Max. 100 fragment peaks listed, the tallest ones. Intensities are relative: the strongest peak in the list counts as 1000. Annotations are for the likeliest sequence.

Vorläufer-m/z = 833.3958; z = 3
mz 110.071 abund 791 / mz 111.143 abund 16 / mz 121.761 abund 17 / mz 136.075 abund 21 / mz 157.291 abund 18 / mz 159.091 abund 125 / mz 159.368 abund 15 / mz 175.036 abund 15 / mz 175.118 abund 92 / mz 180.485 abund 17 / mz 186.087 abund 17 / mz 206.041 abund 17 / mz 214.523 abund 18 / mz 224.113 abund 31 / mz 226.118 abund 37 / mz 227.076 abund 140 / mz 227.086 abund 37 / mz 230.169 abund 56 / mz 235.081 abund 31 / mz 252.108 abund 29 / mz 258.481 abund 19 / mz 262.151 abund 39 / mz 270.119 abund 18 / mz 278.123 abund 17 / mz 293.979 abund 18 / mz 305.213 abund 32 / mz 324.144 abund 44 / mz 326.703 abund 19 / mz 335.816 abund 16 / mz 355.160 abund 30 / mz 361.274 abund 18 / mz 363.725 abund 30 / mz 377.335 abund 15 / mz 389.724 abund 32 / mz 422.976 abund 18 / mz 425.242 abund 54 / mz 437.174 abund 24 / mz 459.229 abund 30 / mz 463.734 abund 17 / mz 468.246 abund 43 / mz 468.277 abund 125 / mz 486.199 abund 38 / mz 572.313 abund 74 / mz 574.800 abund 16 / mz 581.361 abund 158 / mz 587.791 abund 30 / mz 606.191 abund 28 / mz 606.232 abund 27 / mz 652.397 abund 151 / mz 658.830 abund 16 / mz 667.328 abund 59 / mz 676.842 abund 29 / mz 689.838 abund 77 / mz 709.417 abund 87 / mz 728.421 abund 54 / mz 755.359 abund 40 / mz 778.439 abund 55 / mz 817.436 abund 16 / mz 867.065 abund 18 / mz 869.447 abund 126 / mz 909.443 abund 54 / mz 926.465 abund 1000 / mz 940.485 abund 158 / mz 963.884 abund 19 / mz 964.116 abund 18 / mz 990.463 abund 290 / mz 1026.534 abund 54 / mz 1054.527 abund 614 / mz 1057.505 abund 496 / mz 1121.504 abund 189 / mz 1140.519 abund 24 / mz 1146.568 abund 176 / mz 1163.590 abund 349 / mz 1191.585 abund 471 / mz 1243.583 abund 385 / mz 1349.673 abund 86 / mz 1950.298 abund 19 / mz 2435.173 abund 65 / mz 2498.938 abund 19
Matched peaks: 110.071 -> immonium H; 136.075 -> immonium Y; 159.091 -> immonium W; 175.118 -> y1; 186.087 -> internal-AN; 224.113 -> internal-NH-28; 226.118 -> internal-PQ; 252.108 -> internal-NH; 262.151 -> y2; 305.213 -> cleaved tag; 324.144 -> internal-HW; 355.160 -> internal-PQE; 459.229 -> y4-64; 468.246 -> internal-PQEI; 468.277 -> b1; 486.199 -> internal-MPQE; 572.313 -> y5-64; 581.361 -> b2; 652.397 -> b3; 709.417 -> b4; 869.447 -> b5; 926.465 -> y8-64; 940.485 -> b6; 990.463 -> y8; 1026.534 -> a7; 1054.527 -> b7; 1057.505 -> y9-64; 1121.504 -> y9; 1163.590 -> a8; 1191.585 -> b8; 1243.583 -> y10-64
What it could be: {"[TMTpro]-YLAGC[Carbamidomethyl]ANHWMPQEINM[Oxidation]SR": "firm"}
Modifications: a TMTpro tag on the N-terminus, carbamidomethylation on C5 and oxidation on M16; Error: +1.2 ppm; Intensity explained: 79%; Cleavages seen: 12 of 17; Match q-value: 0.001; Precursor neutral mass: 2497.166 Da; Order not shown by the fragments: P11-M16

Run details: Digestion: trypsin. These spectra were measured on Orbitrap Exploris 480. These are deconvoluted peaks, so an ion of higher charge, the precursor included, can appear at its 1+ m/z.